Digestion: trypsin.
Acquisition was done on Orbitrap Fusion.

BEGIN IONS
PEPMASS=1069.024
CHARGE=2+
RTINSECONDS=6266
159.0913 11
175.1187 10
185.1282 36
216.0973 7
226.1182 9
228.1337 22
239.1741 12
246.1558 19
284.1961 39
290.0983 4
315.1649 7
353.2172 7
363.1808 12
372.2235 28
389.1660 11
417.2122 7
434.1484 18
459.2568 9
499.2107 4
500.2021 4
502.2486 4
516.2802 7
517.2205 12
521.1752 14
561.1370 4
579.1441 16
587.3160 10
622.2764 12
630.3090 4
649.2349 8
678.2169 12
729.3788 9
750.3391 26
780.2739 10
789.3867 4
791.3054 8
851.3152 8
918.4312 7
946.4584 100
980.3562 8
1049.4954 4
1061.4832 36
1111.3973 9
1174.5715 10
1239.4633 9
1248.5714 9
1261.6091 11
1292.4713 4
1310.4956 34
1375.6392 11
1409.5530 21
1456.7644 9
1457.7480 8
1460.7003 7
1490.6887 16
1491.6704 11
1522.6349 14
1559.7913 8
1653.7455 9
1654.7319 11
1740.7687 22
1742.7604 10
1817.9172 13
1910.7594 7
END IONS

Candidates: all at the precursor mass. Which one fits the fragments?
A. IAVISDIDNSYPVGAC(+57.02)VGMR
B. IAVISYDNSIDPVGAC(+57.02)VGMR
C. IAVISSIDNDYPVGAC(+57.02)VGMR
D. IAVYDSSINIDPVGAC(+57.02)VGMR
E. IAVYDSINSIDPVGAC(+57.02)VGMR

Choose B, IAVISYDNSIDPVGAC(+57.02)VGMR. The b and y ions that match come to 9 for A, 13 for B, 9 for C, 9 for D and 11 for E.

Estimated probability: 99%
Peak labels:
175.1187,y1
363.1808,y3
622.2764,y5
750.3391,y7
946.4584,y9
1061.4832,y10
1174.5715,y11
1261.6091,y12
1375.6392,y13
1653.7455,y15
1740.7687,y16
185.1282,b2
284.1961,b3
918.4312,y17-H2O++
228.1337,int. VGA
315.1649,int. NSI